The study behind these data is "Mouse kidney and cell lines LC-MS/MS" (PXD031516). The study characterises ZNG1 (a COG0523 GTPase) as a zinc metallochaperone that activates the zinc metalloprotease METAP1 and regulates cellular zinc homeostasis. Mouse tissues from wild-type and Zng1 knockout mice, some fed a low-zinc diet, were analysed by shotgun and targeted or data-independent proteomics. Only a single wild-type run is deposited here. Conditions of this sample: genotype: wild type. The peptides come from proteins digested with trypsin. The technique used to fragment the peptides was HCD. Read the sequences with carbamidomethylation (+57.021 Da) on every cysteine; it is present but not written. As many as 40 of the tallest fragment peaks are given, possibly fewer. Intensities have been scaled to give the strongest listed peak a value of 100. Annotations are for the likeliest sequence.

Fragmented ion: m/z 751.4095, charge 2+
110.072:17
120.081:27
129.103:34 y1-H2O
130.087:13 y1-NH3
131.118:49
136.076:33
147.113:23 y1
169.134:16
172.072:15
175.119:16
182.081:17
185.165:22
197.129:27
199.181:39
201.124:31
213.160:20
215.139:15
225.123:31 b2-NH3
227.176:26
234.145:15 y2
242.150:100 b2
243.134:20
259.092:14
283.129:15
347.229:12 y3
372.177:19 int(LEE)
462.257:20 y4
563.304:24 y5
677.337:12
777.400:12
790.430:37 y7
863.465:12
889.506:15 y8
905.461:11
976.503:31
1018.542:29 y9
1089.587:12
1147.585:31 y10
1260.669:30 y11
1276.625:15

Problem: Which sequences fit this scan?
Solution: LQLEEVNITDLSK
Estimated probability: 99%

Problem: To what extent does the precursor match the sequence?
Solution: The error is +0.6 ppm, given a calculated m/z of 751.4090.